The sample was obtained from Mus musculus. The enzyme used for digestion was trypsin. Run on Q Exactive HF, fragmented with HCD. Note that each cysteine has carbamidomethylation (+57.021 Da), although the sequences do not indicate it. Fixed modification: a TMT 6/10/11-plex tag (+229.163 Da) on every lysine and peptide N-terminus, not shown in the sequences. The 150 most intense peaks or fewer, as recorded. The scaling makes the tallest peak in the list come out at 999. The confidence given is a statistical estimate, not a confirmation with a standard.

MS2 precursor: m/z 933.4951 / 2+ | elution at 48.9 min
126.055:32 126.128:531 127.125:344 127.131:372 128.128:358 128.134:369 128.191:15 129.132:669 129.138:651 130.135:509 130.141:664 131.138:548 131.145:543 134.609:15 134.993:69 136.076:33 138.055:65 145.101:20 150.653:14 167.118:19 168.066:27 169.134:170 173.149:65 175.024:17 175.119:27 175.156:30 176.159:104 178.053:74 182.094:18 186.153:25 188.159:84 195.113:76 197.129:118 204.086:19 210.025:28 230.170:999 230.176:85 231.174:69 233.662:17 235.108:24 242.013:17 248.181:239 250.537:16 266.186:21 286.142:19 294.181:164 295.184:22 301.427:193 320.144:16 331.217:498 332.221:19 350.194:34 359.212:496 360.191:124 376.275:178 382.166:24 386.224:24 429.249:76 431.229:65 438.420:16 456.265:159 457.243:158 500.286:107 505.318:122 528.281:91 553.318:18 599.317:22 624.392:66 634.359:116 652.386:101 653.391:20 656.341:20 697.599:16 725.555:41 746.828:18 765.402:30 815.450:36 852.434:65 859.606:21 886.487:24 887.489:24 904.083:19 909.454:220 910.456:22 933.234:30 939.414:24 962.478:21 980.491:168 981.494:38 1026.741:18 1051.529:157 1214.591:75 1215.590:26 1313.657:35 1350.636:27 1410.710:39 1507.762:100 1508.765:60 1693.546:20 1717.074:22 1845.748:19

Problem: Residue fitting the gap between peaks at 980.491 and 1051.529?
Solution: Measured gap 71.038 versus residue mass 71.037: a match to alanine (A).

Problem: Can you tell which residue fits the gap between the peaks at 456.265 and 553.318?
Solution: Spacing 97.053 -> proline (P), residue mass 97.053.

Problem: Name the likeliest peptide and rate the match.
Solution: EPPVYAAGSMEEK
Confidence: 99%

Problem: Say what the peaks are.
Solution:
230.17,intact tag
129.13,reporter
130.14,reporter
129.14,reporter
131.14,reporter
131.15,reporter
126.13,reporter
130.14,reporter
331.22,a1
359.21,b1
127.13,reporter
128.13,reporter
128.13,reporter
127.13,reporter
909.45,y6
376.28,y1
169.13,internal PV-CO
980.49,y7
294.18,internal PPV
456.27,b2
457.24,internal PPVY
1051.53,y8
360.19,internal PVY
505.32,y2
197.13,internal PV
634.36,y3
652.39,b4
1507.76,y12
528.28,internal PPVYA
195.11,internal PP
1214.59,y9
231.17,intact tag 13C
624.39,a4
852.43,y5
431.23,internal PVYA
1508.77,y12 13C
1410.71,y11
981.49,y7 13C
815.45,b5
1313.66,y10
136.08,imm. Y
765.40,y4
1215.59,y9 13C
887.49,b6 13C
886.49,b6
235.11,internal YA
599.32,internal PPVYAA
910.46,y6 13C
295.18,internal PPV 13C
962.48,y7-H2O
653.39,b4 13C
167.12,internal PP-CO
332.22,a1 13C
553.32,b3

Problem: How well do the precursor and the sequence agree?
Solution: m/z (calc) = 933.4896; error = +5.9 ppm.